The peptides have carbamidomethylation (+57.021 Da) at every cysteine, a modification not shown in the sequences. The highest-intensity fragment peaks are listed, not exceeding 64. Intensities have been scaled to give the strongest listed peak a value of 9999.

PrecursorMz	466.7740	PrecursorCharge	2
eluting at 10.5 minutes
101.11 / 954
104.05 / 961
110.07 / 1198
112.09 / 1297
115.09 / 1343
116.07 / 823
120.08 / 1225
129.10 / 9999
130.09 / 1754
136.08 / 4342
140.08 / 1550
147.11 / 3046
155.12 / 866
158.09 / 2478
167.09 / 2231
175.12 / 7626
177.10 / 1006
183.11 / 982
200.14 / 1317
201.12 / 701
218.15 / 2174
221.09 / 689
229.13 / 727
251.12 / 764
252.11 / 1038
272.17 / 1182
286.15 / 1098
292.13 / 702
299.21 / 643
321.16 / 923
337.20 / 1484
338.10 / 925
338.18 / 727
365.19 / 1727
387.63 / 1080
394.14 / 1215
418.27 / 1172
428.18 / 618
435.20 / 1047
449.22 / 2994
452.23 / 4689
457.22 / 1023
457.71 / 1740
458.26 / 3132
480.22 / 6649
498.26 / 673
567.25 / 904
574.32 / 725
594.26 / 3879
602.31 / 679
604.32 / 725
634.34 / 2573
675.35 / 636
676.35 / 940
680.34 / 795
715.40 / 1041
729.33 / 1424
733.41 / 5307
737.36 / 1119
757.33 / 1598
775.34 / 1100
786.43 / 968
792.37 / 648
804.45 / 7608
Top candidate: KAVTDSLAK
ID confidence: confident, 99%
Other possibilities: none found
Elemental formula: C40H73N11O14
Theoretical neutral mass: 931.5338 Da
Matched intensity: 38%
Cleavages seen: 7 of 8
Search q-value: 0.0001
Protein: Cytochrome P450 (C0Q91_12625, A0A845VSI3)
Location: 97-105
Organism: Streptomyces albidoflavus
Measured neutral mass: 931.533 Da
Residues the ladder does not order: T4-D5
Annotation: 101.11 a_1; 129.10 y_1-18; 130.09 y_1-17; 147.11 y_1; 183.11 b_2-17; 200.14 b_2; 201.12 y_2-17; 218.15 y_2; 299.21 b_3; 418.27 y_4; 458.26 prec-17^2; 498.26 b_5-17; 574.32 a_6; 602.31 b_6; 634.34 y_6; 715.40 b_7; 733.41 y_7; 786.43 b_8; 804.45 y_8

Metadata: Cleaved with trypsin. Acquired on Orbitrap Exploris 480 with HCD.